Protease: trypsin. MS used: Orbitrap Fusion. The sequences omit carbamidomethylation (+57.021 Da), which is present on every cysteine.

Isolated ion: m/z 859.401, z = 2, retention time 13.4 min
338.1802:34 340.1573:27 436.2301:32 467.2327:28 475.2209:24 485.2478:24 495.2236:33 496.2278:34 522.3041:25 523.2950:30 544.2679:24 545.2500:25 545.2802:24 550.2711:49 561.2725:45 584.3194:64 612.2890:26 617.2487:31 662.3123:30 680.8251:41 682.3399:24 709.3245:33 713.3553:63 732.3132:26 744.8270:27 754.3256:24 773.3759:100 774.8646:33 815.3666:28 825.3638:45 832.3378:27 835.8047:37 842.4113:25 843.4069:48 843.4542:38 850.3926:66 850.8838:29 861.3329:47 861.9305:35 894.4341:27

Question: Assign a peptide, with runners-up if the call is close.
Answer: GDKGHMQAPNHSPWR (0.99)

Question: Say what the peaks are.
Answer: 773.3759 [y13(2+)]; 850.3926 [p-18(2+)]; 825.3638 [b8]; 709.3245 [y12(2+)]; 495.2236 [b5]; 850.8838 [p-17(2+)]; 467.2327 [a5]; 340.1573 [b4-18]; 612.2890 [y10(2+)]; 682.3399 [y5]; 545.2802 [y4]; 754.3256 [b7]

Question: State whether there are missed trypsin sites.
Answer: Number missed: 1, directly after K3.